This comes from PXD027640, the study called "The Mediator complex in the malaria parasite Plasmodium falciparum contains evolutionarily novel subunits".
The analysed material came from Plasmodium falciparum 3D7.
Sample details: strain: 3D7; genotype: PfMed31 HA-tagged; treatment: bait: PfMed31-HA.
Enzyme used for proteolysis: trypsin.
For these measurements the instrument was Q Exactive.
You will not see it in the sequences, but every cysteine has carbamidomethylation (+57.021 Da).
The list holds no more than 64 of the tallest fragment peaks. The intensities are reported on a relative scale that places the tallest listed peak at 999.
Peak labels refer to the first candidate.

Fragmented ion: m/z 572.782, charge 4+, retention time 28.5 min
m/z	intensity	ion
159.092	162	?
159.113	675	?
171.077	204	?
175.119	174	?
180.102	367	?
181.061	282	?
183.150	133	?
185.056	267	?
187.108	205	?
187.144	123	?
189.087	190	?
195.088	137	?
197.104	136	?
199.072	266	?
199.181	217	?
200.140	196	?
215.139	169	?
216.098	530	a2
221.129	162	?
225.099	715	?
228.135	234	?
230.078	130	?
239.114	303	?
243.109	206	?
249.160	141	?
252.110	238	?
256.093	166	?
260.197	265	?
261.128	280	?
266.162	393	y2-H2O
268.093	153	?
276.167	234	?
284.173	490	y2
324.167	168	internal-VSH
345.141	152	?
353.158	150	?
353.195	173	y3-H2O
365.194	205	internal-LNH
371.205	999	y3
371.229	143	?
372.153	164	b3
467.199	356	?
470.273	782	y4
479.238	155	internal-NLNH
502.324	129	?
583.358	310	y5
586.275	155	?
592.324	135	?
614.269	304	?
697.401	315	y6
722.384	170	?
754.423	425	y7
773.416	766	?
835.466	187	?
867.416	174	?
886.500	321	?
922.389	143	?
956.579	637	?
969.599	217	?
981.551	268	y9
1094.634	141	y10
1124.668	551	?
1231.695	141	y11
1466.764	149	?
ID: NEQNDDNLNHLNLGNLVSHK
Estimated confidence: 99%
Mods: none; Theoretical neutral mass: 2287.0941 Da; Share of listed intensity explained: 32%; Protein match: Exoribonuclease, putative (PF3D7_1337300, A0A5K1K8K9); Protein positions: 339-358; Taxon: Plasmodium falciparum; Order not fixed by the main ion series: N1-Q3, N4-N9, N12-L13, H19-K20